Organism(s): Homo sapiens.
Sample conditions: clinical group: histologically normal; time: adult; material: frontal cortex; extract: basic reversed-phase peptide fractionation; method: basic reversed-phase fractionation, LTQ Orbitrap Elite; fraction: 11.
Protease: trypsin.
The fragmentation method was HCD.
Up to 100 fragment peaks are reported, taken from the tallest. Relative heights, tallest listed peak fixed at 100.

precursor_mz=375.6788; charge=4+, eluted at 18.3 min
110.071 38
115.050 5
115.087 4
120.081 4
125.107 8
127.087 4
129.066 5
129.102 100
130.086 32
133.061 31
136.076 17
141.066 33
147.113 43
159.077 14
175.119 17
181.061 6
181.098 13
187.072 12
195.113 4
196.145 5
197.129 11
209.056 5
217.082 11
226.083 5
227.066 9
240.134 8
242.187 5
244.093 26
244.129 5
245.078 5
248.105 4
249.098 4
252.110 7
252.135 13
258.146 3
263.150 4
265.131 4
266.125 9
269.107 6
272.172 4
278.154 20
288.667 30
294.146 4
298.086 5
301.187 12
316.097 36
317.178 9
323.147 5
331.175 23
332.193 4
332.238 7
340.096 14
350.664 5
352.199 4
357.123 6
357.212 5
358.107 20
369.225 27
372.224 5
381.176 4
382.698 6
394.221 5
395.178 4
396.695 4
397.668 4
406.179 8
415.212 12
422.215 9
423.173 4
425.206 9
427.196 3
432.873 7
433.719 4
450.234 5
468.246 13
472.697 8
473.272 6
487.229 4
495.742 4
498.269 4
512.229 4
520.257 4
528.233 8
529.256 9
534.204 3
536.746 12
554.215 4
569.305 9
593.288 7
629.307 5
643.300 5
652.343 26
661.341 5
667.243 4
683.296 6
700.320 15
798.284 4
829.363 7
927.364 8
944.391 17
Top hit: ADQLKDEGNNHMK
Conf.: 99%
Modifications: none
Chemical formula: C60H98N20O23S
Calculated monoisotopic mass: 1498.6834 Da
Share of listed intensity explained: 37%
Bonds covered: 11 of 12
Source protein: Small glutamine-rich tetratricopeptide repeat-containing protein beta (SGTB, Q96EQ0)
Protein positions: 85-97
Organism: Homo sapiens
Peak annotations: immonium H = 110.071, y1-H2O = 129.102, y1-NH3 = 130.086, y1 = 147.113, a2 = 159.077, b2 = 187.072, y4^2+ = 265.131, y2 = 278.154, y6^2+ = 350.664, internal LKD = 357.212, y7-H2O^2+ = 406.179, y3 = 415.212, internal GNNH = 423.173, y8^2+ = 472.697, y4-NH3 = 512.229, y9-NH3^2+ = 528.233, y4 = 529.256, y9^2+ = 536.746, y10^2+ = 593.288, y5 = 643.300, y6-NH3 = 683.296, y6 = 700.320, y7 = 829.363, y8-NH3 = 927.364, y8 = 944.391